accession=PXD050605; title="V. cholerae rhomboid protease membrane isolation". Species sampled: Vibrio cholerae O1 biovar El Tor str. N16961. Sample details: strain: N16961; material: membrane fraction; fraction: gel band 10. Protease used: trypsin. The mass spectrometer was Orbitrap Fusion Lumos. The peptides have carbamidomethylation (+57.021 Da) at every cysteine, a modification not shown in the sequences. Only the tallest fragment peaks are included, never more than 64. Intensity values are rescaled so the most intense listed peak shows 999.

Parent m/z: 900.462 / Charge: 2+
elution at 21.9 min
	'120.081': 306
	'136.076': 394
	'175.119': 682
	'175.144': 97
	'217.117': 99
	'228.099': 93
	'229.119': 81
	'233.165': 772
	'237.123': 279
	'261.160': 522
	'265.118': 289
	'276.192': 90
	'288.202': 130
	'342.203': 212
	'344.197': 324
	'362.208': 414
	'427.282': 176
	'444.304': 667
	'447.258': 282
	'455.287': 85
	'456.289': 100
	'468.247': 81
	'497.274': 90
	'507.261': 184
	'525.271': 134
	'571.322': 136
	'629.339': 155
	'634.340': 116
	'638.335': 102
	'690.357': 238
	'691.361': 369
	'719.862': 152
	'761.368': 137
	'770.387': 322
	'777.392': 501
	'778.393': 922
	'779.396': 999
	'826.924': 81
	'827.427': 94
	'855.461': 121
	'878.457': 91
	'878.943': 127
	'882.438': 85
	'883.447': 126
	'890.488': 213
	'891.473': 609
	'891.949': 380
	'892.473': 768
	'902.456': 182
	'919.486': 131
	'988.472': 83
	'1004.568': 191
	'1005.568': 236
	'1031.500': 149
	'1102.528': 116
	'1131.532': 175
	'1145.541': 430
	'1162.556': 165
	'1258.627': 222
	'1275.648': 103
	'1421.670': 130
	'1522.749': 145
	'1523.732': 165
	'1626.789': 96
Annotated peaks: imm. F (120.081) | imm. Y (136.076) | y1 (175.119) | int. DI (229.119) | a2 (233.165) | int. TY-CO (237.123) | b2 (261.160) | int. TY (265.118) | b3-H2O (344.197) | b3 (362.208) | y3-NH3 (427.282) | y3 (444.304) | a4 (497.274) | b4-H2O (507.261) | b4 (525.271) | y5-NH3 (629.339) | y11^2+ (719.862) | y12^2+ (770.387) | y13^2+ (826.924) | y13^2+ isotope (827.427) | precursor-NH3^2+ (891.949) | y7-NH3 (902.456) | y7 (919.486) | y8-NH3 (1031.500) | y9-NH3 (1145.541) | y9 (1162.556) | y10-NH3 (1258.627) | y10 (1275.648)
Putative peptide: FITYLNECLSDIRR [confident]
Modifications: only the fixed ones; Explained intensity: 49%; Bonds covered: 8 of 13; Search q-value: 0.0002; Protein's organism: Vibrio cholerae; Precursor neutral mass: 1798.909 Da